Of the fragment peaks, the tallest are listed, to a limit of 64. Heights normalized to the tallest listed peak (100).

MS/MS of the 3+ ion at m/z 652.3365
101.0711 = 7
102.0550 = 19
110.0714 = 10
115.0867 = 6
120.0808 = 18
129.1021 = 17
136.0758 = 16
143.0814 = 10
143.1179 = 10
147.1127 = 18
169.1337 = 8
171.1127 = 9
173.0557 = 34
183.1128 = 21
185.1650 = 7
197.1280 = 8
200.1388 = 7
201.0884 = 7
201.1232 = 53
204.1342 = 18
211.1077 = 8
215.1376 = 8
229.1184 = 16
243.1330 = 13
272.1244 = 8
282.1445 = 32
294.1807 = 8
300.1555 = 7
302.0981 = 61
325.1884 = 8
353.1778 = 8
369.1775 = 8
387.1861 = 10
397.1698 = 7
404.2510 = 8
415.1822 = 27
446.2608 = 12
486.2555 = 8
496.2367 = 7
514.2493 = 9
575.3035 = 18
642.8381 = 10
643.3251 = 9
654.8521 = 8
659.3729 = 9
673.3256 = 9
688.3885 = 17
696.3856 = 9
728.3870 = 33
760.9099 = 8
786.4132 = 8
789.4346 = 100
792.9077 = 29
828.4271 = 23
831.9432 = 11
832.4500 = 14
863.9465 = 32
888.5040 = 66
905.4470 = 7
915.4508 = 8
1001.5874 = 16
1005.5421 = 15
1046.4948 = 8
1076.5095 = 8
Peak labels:
* 147.1127 = y1
* 204.1342 = y2
* 404.2510 = y4
* 654.8521 = y11++
* 728.3870 = y12++
* 792.9077 = y13++
* 828.4271 = y14++
* 863.9465 = y15++
* 229.1184 = b2
* 300.1555 = b3
* 129.1021 = y1-H2O
* 1005.5421 = y9-H2O
* 696.3856 = y12-CH4SO++
* 760.9099 = y13-CH4SO++
* 831.9432 = y15-CH4SO++
* 211.1077 = b2-H2O
* 282.1445 = b3-H2O
* 353.1778 = b4-H2O
* 102.0550 = a1
* 201.1232 = a2
* 272.1244 = internal-AAE
* 120.0808 = immonium F
* 136.0758 = immonium Y
* 832.4500 = y15-CH4SO++ iso1
Rank 1: EVAAEFERPVM(+15.99)LYSIGK (99%)
Modified residues: oxidation on M11; Elemental formula: C88H139N21O27S; Error: +0.3 ppm; Intensity explained: 41%; Bonds covered: 8 of 16; Precursor neutral mass: 1953.988 Da; Order not shown by the fragments: E1-V2, E7-Y13, S14-I15
Likely interfering peptide: GDELVTIEGLEK, charge 2, m/z 651.84; its peaks: b2 173.0557, b3 302.0981, b4 415.1822, y4 446.2608, b5 514.2493, y5 575.3035, y6 688.3885, y7 789.4346, y8 888.5040, y9 1001.5874

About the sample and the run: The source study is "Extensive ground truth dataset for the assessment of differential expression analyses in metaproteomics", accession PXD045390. Proteins were cut into peptides with trypsin. Data were collected with HCD fragmentation on Orbitrap Exploris 480.